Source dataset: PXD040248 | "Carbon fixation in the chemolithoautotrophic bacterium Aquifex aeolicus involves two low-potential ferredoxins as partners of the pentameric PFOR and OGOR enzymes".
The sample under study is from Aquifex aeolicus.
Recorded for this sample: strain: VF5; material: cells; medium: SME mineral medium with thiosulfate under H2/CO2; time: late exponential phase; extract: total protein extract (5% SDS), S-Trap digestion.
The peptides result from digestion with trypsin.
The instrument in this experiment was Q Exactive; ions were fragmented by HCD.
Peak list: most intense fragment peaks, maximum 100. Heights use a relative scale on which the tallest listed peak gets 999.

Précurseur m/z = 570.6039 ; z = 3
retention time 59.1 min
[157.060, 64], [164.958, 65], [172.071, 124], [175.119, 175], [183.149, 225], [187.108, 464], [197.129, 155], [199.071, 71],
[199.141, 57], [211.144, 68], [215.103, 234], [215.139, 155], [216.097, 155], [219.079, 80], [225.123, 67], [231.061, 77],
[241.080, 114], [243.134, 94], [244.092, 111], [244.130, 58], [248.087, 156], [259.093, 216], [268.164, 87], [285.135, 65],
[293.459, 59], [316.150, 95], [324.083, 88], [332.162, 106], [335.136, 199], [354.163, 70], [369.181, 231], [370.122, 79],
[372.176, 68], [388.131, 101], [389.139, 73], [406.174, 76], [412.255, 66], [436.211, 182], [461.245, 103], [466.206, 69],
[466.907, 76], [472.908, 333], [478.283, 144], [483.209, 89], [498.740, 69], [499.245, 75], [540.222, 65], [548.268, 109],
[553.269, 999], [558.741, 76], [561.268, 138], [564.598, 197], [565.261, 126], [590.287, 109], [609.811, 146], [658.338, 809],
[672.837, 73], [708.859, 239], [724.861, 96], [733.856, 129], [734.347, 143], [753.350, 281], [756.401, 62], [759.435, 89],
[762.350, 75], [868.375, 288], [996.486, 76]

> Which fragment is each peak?
y1 (175.119), y4 (461.245), y5 (590.287), y6 (753.350), y7 (868.375), y8^2 (498.740), y9^2 (548.268), y12^2 (733.856), b2 (244.092), a2 (216.097), precursor-18^3 (564.598), y8^2 M+1 (499.245)

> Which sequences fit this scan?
{"NEEELVKN[Deamidated]YEQASR": "99%"}

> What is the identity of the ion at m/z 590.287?
The peak at m/z 590.287 comes from y5, that is, the last 5 residues (EQASR), charge 1+.